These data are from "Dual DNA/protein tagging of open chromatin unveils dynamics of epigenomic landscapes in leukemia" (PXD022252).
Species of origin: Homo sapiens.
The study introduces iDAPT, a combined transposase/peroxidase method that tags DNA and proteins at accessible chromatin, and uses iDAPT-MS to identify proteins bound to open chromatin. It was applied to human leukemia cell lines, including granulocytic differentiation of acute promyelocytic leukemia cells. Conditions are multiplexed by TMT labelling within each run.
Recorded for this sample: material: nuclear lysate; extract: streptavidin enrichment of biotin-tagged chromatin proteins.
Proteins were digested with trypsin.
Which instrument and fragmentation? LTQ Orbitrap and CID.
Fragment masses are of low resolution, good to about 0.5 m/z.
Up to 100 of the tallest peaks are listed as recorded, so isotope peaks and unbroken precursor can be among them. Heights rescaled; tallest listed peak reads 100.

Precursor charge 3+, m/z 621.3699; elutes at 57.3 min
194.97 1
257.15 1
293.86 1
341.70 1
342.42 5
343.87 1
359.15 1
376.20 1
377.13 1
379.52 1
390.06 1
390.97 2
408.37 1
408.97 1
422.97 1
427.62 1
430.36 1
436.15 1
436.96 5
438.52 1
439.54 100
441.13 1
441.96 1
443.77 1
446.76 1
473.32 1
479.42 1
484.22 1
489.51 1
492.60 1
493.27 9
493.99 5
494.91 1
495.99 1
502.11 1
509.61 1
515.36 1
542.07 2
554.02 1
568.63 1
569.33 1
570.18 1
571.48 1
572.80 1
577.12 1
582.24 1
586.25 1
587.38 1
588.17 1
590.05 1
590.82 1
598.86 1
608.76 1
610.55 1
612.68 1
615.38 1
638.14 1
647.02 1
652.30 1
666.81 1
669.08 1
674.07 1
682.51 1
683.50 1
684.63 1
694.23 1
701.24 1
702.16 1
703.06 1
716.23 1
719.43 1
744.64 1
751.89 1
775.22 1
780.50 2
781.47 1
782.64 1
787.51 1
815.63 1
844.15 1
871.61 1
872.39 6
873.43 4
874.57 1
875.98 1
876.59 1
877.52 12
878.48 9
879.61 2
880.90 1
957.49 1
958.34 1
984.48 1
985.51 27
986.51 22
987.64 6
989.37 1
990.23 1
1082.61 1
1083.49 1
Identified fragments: 342.42 (y4^2); 780.50 (y5 +P); 877.52 (y6 +P); 439.54 (y6^2); 872.39 (b8); 436.96 (b8^2); 985.51 (b9 +L); 493.27 (b9^2); 542.07 (b10^2 +P); 781.47 (y5 iso1); 873.43 (b8 iso1); 878.48 (y6 iso1); 986.51 (b9 iso1)
Likeliest peptide: (+229.16)-SGPVMGGGLPPPPIK(+229.16) (good, 90%)
Modified residues: a TMT 6/10/11-plex tag on the N-terminus and a TMT 6/10/11-plex tag on K15
Chemical formula: C80[13C]8H146N18[15N]2O21S
Precursor error: -1.2 ppm
Share of listed intensity explained: 88%
Backbone bonds with an ion: 4 of 14
Organism: Homo sapiens
Measured neutral mass: 1861.088 Da
Order not shown by the fragments: S1-G8, P12-K15